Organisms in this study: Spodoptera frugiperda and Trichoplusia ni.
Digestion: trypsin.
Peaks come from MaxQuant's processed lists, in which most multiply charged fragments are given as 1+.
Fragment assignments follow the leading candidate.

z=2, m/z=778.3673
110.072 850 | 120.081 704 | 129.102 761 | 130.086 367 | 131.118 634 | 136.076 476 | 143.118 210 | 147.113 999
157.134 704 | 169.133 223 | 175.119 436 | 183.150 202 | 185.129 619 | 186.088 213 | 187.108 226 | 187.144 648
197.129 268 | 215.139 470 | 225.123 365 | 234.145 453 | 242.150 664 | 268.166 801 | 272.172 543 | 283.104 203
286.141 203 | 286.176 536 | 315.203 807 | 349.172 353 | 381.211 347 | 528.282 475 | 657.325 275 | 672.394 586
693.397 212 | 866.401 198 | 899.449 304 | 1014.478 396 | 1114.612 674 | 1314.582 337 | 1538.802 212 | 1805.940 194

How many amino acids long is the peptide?
Residues: 13.

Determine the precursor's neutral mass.
1554.720 Da, i.e. (m/z − 1.00728) × 2.

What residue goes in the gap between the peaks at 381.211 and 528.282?
Subtraction gives 147.071, which matches the residue mass of phenylalanine (F) (147.068).

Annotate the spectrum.
147.11 [y1], 234.15 [y2], 381.21 [y3], 528.28 [y4], 657.33 [y5], 899.45 [y7], 1014.48 [y8], 1314.58 [y11], 242.15 [b2], 129.10 [y1-H2O], 130.09 [y1-NH3], 225.12 [b2-NH3], 120.08 [imm(F)]

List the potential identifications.
IQGNEN[+0.9840]ELEFFSK (prob. 0.98)